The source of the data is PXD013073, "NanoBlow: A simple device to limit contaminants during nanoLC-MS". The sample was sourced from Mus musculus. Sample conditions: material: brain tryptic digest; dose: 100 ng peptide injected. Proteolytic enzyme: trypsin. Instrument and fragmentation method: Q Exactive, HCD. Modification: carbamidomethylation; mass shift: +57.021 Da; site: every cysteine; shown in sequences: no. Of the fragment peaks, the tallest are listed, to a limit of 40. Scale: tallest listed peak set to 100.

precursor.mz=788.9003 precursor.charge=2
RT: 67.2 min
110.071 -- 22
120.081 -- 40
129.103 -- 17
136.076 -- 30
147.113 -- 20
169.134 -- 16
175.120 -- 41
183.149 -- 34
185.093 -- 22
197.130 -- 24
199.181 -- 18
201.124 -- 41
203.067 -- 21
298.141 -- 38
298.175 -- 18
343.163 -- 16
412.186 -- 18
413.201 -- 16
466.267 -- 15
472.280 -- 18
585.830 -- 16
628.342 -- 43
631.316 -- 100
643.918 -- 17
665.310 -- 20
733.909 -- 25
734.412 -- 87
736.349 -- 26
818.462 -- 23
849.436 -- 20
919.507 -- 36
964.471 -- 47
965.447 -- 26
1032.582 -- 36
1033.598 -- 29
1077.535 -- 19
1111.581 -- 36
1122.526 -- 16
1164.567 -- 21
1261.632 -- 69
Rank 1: DSLPSLDLASATSGDK, 99%
Formula: C65H109N17O28; Calculated mass: 1575.7628 Da; Precursor error: +14.7 ppm; From protein: WD repeat-containing protein 44 (Wdr44, Q6NVE8); Measured neutral mass: 1575.786 Da; Stretches of unproven order: D1-S2, S10-D15
Labelled peaks: 147.113 y(1), 665.310 y(7), 736.349 y(8), 849.436 y(9), 964.471 y(10), 1077.535 y(11), 1164.567 y(12), 1261.632 y(13), 631.316 y(13)^2, 203.067 b(2), 413.201 b(4), 129.103 y(1)-H2O, 298.141 b(3)-H2O, 298.175 int. SLP